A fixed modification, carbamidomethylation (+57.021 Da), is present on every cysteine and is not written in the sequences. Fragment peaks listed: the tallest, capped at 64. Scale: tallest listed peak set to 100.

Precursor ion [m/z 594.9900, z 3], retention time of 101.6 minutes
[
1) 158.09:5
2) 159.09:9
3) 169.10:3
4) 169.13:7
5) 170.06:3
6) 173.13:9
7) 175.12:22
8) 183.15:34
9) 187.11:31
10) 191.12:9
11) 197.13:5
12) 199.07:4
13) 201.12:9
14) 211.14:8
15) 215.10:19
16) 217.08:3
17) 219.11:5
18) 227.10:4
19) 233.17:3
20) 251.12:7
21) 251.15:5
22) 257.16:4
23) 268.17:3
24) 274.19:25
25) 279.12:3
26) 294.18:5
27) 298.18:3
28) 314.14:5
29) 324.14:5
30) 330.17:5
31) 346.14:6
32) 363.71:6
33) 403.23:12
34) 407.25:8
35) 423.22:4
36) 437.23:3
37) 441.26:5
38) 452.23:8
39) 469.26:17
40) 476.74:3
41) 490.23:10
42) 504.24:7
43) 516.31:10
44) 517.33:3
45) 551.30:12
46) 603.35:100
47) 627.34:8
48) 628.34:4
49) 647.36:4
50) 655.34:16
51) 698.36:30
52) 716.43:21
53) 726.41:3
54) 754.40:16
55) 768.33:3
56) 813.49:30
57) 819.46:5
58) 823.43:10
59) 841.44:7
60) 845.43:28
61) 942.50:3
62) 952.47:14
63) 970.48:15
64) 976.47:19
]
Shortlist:
1) AFIHWVSEPISIEVR (0.99)
Molecular formula: C84H127N21O22
Precursor error: +1.0 ppm
Protein's organism: Bombyx mori
Observed mass: 1781.948 Da
Residues the ladder does not order: A1-F2, I3-H4
Assigned peaks: y1 at 175.12 | y2 at 274.19 | y3 at 403.23 | y4 at 516.31 | y5 at 603.35 | y6 at 716.43 | y7 at 813.49 | y7++ at 407.25 | b2 at 219.11 | b4 at 469.26 | b5 at 655.34 | b6 at 754.40 | b7 at 841.44 | b8 at 970.48 | y1-NH3 at 158.09 | y2-NH3 at 257.16 | b7-H2O at 823.43 | b8-H2O at 952.47 | b8-H2O++ at 476.74 | a2 at 191.12 | a4 at 441.26 | a5 at 627.34 | a6 at 726.41 | int. VS-H2O at 169.10 | int. IS-CO at 173.13 | int. PI-CO at 183.15 | int. VS at 187.11 | int. SE-H2O at 199.07 | int. IS at 201.12 | int. PI at 211.14 | int. SE at 217.08 | int. EP at 227.10 | int. IH at 251.15 | int. PIS at 298.18 | int. SEP at 314.14 | int. HW at 324.14 | int. SIE at 330.17 | int. HWV at 423.22 | int. IHW at 437.23 | Imm-W at 159.09

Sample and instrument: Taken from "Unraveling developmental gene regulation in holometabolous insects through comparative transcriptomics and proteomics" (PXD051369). The sample derives from Bombyx mori. Sample conditions: material: whole animal; time: egg, freshly laid (white); stage: egg. Digestion of the proteins employed trypsin. Note that the data were acquired on Orbitrap Exploris 480 with HCD fragmentation.